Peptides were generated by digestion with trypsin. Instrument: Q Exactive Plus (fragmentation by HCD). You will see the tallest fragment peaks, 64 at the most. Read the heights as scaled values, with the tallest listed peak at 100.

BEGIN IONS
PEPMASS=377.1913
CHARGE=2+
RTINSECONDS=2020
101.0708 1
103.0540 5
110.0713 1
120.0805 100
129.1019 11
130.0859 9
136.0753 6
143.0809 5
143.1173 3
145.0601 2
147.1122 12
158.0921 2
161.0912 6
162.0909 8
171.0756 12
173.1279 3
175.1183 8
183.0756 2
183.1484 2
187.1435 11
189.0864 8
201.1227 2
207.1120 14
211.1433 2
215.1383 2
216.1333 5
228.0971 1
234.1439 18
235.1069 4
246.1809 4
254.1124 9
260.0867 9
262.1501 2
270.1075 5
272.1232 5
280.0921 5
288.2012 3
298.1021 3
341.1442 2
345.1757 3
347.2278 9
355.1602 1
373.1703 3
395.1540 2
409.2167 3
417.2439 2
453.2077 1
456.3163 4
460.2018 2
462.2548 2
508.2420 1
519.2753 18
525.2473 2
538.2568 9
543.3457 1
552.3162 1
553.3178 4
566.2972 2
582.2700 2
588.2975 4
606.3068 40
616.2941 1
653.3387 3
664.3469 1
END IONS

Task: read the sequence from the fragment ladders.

Charge 2+ and m/z 377.1913 put the neutral mass of the precursor at 752.368 Da.

The y ions, taken from the C-terminus, build up from water plus a proton (19.018):
y1 147.1122: +128.0944 = K
y2 234.1439: +87.0317 = S
y3 347.2278: +113.0839 = L/I
y4 462.2548: +115.0270 = D
y5 519.2753: +57.0205 = G
y6 606.3068: +87.0315 = S
Remaining mass between the last y ion and MH+: 147.07 = F

The matched peptide reads FSGDISK and has a calculated mass of 752.370 Da. Telling L from I takes more than these masses.

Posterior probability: 0.99
Assigned peaks:
120.0805 → F immonium
129.1019 → y1-H2O+
130.0859 → y1-NH3+
145.0601 → internal-SG
147.1122 → y1+
173.1279 → internal-IS-CO
201.1227 → internal-IS
207.1120 → a2+
216.1333 → y2-H2O+
234.1439 → y2+
235.1069 → b2+
260.0867 → internal-SGD
347.2278 → y3+
373.1703 → internal-SGDI
462.2548 → y4+
519.2753 → y5+
588.2975 → y6-H2O+
606.3068 → y6+